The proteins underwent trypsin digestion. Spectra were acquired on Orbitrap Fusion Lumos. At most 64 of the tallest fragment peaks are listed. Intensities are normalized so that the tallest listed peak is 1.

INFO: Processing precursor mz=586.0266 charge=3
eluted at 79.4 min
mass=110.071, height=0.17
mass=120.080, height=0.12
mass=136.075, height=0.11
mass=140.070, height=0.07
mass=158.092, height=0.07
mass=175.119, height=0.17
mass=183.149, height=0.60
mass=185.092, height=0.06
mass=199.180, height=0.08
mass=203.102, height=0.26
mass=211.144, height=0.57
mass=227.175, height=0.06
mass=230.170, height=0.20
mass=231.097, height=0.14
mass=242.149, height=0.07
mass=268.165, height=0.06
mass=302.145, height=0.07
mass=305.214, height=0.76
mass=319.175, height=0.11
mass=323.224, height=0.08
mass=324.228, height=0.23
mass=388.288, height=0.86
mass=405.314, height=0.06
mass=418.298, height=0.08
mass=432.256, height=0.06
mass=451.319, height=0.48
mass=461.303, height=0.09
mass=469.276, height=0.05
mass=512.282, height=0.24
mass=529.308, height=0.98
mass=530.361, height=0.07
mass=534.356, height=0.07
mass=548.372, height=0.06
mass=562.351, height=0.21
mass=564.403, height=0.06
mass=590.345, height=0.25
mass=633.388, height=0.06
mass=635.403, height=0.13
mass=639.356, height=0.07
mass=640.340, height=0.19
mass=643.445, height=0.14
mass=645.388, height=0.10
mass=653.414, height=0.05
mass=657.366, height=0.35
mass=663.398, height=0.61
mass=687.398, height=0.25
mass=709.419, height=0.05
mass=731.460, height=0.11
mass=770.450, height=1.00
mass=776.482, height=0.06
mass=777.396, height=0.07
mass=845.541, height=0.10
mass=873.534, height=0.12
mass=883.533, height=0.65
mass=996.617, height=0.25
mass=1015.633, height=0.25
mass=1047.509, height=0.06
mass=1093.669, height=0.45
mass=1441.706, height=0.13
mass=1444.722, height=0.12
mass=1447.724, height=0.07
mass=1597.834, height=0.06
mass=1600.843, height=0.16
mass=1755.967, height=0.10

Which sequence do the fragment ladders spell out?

The precursor ion at m/z 586.0266 carries charge 3+, so its neutral mass is 1755.058 Da.

The y series is read from the C-terminus and starts from water plus a proton (19.018):
y1 175.119: +156.101 = R
y3 319.175: +144.056 = a gap, perhaps G + S
y4 432.256: +113.081 = L/I
y5 529.308: +97.052 = P
y6 657.366: +128.058 = Q
y7 770.450: +113.084 = L/I
y8 883.533: +113.083 = L/I
y9 996.617: +113.084 = L/I
y10 1093.669: +97.052 = P
MH+ minus the last y ion: 662.40 = a gap, not read here

The b ions, taken from the N-terminus, build up from a proton (1.007):
b2 231.097: +230.090 = a gap, perhaps E + T, or M + V
b3 663.398: +432.301 = K(+304.21)
b5 873.534: +210.136 = a gap, perhaps L/I + P

Together the steps give [230.090 Da]K[+304.2071]PLLLQPL[144.056 Da]R, with each open stretch written as its mass. Read L as L or I.

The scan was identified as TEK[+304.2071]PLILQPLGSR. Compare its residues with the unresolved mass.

230.090 = TE (calculated 230.090)
144.056 = GS (calculated 144.053)
The peptide's calculated mass is 1755.058 Da.

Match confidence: confident, 99%
Labelled peaks: 175.119 y1 | 319.175 y3 | 432.256 y4 | 529.308 y5 | 657.366 y6 | 770.450 y7 | 883.533 y8 | 996.617 y9 | 1093.669 y10 | 231.097 b2 | 663.398 b3 | 873.534 b5 | 158.092 y1-NH3 | 302.145 y3-NH3 | 512.282 y5-NH3 | 639.356 y6-H2O | 640.340 y6-NH3 | 645.388 b3-H2O | 203.102 a2 | 635.403 a3 | 845.541 a5 | 183.149 int. PL-CO | 199.180 int. LI-CO | 211.144 int. PL | 227.175 int. LI | 242.149 int. LQ | 268.165 int. PLG | 324.228 int. PLI | 530.361 int. K[+304.2071]P | 534.356 int. EK[+304.2071]-CO | 562.351 int. EK[+304.2071] | 643.445 int. K[+304.2071]PL | 305.214 intact tag